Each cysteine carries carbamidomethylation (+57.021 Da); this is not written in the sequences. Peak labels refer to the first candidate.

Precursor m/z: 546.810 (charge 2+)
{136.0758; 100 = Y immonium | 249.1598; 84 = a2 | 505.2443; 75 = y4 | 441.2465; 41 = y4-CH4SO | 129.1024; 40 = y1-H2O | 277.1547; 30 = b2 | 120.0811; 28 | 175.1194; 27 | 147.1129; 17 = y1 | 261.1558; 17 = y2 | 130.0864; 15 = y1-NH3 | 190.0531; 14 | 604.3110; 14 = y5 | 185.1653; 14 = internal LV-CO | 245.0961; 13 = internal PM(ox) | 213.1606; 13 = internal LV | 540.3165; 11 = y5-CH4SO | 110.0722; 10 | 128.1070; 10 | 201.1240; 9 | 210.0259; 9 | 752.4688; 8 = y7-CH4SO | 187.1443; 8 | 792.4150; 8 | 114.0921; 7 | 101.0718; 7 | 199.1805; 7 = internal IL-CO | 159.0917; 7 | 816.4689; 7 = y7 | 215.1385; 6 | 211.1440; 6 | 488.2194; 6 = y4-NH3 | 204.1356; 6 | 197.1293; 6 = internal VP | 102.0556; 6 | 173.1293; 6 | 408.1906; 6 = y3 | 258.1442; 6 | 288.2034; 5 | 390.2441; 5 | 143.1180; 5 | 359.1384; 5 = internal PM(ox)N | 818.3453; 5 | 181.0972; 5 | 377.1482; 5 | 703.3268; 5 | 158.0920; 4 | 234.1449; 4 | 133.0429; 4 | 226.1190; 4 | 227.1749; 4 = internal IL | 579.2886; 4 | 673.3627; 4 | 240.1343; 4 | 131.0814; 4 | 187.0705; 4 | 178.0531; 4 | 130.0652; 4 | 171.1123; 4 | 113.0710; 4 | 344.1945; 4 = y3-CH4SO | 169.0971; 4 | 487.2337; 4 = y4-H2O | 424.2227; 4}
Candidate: YILVVPM(ox)NK (near certain, 99%)
PTMs: oxidation on M7 | Formula: C51H85N11O13S | Matched intensity: 66% | Backbone bonds with an ion: 6 of 8 | Protein match: Leucine-rich repeat and guanylate kinase domain-containing protein (LRGUK, Q96M69) | Location: 529-537

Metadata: The sample comes from Homo sapiens. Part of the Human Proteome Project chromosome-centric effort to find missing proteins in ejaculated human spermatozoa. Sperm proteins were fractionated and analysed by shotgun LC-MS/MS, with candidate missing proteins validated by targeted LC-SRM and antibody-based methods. Recorded for this sample: material: ejaculated spermatozoa. The protease used was trypsin. The technique used to fragment the peptides was HCD.